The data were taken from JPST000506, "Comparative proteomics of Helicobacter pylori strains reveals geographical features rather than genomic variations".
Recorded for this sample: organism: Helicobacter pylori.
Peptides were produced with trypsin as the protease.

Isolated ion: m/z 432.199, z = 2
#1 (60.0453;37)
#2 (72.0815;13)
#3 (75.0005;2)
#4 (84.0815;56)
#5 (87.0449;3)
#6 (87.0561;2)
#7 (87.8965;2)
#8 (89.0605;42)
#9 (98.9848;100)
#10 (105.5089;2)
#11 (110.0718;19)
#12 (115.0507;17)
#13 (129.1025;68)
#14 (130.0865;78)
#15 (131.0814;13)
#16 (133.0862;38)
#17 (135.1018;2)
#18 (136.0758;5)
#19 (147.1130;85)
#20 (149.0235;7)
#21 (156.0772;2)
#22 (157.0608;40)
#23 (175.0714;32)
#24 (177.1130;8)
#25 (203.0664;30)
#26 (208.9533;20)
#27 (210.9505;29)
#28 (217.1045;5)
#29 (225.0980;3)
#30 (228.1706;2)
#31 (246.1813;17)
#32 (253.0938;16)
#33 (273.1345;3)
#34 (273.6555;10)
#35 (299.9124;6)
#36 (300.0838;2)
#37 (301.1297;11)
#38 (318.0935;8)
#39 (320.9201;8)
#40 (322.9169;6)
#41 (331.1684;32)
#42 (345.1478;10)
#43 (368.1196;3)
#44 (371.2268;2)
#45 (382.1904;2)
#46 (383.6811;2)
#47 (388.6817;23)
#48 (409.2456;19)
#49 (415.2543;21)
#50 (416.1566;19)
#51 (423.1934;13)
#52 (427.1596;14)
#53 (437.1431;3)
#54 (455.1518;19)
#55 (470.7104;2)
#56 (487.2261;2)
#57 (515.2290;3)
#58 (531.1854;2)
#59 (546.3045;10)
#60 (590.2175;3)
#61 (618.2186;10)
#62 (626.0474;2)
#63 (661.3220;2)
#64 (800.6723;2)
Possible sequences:
  SDDHYVK (99%)
PTMs: none | Molecular formula: C37H54N10O14 | Intensity explained: 63% | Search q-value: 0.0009 | Protein match: Urease subunit alpha (ureA, A0A024BYG4) | Protein positions: 228-234 | Organism: Helicobacter pylori | Neutral mass: 862.383 Da
Explained peaks: 147.1130 y1, 246.1813 y2, 409.2456 y3, 546.3045 y4, 273.6555 y4++, 331.1684 y5++, 388.6817 y6++, 203.0664 b2, 318.0935 b3, 455.1518 b4, 618.2186 b5, 129.1025 y1-H2O, 130.0865 y1-NH3, 228.1706 y2-H2O, 300.0838 b3-H2O, 437.1431 b4-H2O, 60.0453 a1, 175.0714 a2, 427.1596 a4, 590.2175 a5, 423.1934 precursor-H2O++, 225.0980 internal-DH-CO, 253.0938 internal-DH, 273.1345 internal-HY-CO, 301.1297 internal-HY, 368.1196 internal-DDH, 416.1566 internal-DHY, 515.2290 internal-DHYV, 531.1854 internal-DDHY, 72.0815 immonium V, 84.0815 immonium K-NH3, 110.0718 immonium H, 136.0758 immonium Y